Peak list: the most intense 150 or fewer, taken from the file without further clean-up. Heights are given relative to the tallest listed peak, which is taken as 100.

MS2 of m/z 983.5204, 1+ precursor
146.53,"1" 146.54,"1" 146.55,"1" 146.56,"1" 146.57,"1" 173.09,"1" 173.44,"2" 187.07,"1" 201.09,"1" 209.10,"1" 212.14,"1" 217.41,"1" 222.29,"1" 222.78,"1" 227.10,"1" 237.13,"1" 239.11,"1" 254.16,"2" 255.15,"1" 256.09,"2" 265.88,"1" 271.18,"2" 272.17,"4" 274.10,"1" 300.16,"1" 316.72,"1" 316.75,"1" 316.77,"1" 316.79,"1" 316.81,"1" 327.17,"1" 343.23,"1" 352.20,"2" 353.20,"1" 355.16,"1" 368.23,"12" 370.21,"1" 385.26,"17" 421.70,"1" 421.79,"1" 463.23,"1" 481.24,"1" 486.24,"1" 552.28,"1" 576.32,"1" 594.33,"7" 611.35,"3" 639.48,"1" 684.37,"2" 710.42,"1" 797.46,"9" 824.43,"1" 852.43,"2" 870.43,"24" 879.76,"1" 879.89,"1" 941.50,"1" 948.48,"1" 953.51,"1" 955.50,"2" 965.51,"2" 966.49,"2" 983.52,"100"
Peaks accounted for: 385.26 (y3 +PRI), 611.35 (y5 +PE), 710.42 (y6 +V), 797.46 (y7 +S), 187.07 (b2 +GE), 274.10 (b3 +S), 852.43 (b8), 594.33 (y5-NH3), 355.16 (b4-H2O), 824.43 (a8), 965.51 (precursor-H2O), 966.49 (precursor-NH3), 983.52 (precursor)
Call: GESVPEPRI (0.99)
Mass error: +4.8 ppm
Explained intensity: 66%
Observed mass: 982.513 Da
Order taken from the database: G1-E2, P5-E6, P7-R8

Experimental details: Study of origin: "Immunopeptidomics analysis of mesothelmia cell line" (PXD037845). Origin (species): Homo sapiens. No digest: the peptides were measured without adding a protease. Mass spectrometer used: Orbitrap Fusion.